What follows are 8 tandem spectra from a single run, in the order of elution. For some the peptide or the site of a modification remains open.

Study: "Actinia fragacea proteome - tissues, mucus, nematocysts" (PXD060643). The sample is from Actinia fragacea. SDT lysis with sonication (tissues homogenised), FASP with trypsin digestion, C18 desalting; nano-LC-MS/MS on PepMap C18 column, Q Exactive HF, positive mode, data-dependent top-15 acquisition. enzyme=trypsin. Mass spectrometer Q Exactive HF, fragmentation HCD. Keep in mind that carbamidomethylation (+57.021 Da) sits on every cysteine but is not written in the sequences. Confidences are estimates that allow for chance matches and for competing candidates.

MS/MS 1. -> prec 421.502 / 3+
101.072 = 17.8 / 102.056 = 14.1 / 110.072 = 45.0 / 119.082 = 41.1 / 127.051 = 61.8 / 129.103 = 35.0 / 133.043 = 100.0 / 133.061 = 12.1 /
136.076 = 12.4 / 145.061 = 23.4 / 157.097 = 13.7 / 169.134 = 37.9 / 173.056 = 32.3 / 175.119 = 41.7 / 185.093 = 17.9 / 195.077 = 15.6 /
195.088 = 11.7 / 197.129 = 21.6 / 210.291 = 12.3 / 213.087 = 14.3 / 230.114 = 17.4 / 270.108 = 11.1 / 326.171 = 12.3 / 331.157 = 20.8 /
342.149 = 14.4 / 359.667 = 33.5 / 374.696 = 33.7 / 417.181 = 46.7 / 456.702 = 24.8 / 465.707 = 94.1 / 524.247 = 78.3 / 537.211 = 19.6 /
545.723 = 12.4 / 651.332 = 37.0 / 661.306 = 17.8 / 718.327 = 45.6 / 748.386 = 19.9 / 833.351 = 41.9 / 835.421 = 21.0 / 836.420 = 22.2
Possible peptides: unassigned

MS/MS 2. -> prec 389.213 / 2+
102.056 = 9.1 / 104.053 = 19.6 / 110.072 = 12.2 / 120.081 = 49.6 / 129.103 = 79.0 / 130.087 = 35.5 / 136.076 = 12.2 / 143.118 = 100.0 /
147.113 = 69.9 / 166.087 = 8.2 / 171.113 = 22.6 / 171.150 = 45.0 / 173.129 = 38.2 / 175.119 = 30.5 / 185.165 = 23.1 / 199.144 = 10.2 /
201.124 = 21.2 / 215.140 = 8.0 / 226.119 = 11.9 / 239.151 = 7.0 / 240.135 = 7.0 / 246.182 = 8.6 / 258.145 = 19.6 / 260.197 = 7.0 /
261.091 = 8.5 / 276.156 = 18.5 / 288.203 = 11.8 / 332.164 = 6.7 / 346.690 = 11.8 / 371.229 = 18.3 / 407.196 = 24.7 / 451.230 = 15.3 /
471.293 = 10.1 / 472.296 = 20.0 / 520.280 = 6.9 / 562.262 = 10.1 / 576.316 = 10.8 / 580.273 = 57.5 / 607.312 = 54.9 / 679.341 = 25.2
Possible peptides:
- VSALMEK - possible, 50%
- VASLMEK - unlikely, 20%
Matched peaks under the best match:
- immonium E, 102.06
- immonium M, 104.05
- y1-H2O, 129.10
- y1-NH3, 130.09
- y1, 147.11
- b3-H2O, 240.14
- b3, 258.15
- y2, 276.16
- b4, 371.23
- y3, 407.20
- y4, 520.28

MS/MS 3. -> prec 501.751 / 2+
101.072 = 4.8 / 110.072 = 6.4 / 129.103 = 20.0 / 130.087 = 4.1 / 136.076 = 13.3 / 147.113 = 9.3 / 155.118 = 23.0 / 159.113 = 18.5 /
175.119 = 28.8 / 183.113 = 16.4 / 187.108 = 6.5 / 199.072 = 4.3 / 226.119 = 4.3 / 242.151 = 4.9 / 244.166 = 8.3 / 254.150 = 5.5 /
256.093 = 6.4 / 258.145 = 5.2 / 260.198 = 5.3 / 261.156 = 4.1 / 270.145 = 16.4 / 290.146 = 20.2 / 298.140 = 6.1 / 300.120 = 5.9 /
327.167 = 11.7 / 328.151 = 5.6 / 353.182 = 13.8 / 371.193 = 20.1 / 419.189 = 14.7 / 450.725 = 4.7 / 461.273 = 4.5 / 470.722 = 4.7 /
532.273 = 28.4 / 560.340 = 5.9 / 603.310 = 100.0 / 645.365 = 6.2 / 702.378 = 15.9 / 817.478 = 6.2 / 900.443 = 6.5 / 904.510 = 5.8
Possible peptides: unassigned

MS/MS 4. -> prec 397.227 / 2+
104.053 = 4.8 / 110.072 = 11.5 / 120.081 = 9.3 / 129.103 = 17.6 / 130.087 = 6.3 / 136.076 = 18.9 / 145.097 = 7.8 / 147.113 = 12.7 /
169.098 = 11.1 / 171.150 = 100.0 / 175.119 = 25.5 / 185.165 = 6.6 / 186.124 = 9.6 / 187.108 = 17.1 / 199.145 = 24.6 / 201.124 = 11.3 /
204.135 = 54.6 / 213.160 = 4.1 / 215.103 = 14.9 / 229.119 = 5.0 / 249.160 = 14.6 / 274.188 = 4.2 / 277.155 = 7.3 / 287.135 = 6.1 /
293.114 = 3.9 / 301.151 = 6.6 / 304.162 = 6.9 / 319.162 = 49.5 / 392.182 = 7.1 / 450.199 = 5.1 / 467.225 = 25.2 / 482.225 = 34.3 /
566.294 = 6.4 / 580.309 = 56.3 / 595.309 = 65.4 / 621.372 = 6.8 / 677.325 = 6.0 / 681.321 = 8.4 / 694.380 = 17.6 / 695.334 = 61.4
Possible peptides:
- VVLYDGK - confident, 98%
Protein match: Actin-interacting protein 1 (LOC116298675, A0A6P8ICY5)
Matched peaks:
- y1-H2O, 129.10
- y1-NH3, 130.09
- immonium Y, 136.08
- y1, 147.11
- a2, 171.15
- int VL-CO, 185.17
- y2-H2O, 186.12
- y2-NH3, 187.11
- b2, 199.15
- y2, 204.14
- int VL, 213.16
- int LY-CO, 249.16
- int LY, 277.16
- y3-H2O, 301.15
- y3, 319.16
- int LYD, 392.18
- y4, 482.23
- y5, 595.31
- y6, 694.38

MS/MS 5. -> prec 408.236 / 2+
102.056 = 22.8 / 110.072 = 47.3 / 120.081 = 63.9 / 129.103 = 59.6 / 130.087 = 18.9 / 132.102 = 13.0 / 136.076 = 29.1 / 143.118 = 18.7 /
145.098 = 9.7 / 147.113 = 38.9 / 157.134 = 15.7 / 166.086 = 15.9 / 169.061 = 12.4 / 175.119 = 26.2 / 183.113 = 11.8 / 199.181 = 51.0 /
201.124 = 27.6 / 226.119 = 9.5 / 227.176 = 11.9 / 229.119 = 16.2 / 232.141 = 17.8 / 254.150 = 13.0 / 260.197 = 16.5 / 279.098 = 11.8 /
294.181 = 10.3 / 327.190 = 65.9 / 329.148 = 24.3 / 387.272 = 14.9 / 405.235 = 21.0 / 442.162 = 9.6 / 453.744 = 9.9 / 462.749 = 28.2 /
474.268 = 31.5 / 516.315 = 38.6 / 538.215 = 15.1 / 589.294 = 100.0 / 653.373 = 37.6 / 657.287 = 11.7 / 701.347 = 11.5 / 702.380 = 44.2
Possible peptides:
- ILDLEGR - probable, 85%
Protein match: Nesprin-1-like (LOC116308019, A0A6P8J3K3)
Matched peaks:
- immonium E, 102.06
- y1, 175.12
- a2, 199.18
- b2, 227.18
- y2, 232.14
- y4, 474.27
- y5, 589.29
- y6, 702.38

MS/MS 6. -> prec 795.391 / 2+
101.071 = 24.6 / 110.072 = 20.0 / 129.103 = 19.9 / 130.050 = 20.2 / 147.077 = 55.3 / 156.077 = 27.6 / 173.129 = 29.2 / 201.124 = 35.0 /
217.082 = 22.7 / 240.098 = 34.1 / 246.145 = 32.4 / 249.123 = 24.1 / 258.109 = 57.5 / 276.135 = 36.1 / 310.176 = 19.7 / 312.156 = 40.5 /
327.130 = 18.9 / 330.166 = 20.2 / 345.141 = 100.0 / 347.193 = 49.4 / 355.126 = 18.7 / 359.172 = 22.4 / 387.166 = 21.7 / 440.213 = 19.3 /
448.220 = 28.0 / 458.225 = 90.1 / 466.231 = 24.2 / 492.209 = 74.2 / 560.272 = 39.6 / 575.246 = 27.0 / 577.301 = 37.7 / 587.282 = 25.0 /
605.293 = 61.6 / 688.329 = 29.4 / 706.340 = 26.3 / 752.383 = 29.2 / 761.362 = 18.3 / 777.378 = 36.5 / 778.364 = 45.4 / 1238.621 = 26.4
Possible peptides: not identified

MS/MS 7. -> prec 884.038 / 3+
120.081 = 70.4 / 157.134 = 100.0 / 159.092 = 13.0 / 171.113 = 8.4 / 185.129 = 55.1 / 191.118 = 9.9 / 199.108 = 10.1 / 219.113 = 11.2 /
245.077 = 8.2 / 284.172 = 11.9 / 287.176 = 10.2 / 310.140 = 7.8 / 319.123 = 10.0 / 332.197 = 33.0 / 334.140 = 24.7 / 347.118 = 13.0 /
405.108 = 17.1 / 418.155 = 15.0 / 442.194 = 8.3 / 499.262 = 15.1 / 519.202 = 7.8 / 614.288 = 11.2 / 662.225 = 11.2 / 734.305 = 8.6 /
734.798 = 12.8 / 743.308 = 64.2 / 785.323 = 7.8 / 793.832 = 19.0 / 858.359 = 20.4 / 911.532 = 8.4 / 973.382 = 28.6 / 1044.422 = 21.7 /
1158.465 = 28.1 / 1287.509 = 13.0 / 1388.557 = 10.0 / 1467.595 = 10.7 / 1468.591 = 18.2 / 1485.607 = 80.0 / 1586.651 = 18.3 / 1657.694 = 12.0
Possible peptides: no reliable match

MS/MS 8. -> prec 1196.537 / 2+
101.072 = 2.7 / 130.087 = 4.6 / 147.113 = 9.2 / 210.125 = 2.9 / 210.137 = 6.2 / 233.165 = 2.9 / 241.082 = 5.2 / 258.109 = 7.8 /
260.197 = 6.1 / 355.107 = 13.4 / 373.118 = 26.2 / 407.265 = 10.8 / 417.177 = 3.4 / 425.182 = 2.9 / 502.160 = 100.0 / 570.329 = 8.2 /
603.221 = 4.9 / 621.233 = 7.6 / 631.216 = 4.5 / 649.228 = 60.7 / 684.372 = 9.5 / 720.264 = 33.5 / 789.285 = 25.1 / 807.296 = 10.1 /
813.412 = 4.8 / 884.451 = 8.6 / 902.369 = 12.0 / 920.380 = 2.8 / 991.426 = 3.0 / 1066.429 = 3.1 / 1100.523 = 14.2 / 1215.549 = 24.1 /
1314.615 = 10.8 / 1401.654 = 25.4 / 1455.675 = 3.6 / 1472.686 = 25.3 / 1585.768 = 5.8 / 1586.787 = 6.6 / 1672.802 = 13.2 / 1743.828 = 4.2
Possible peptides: unknown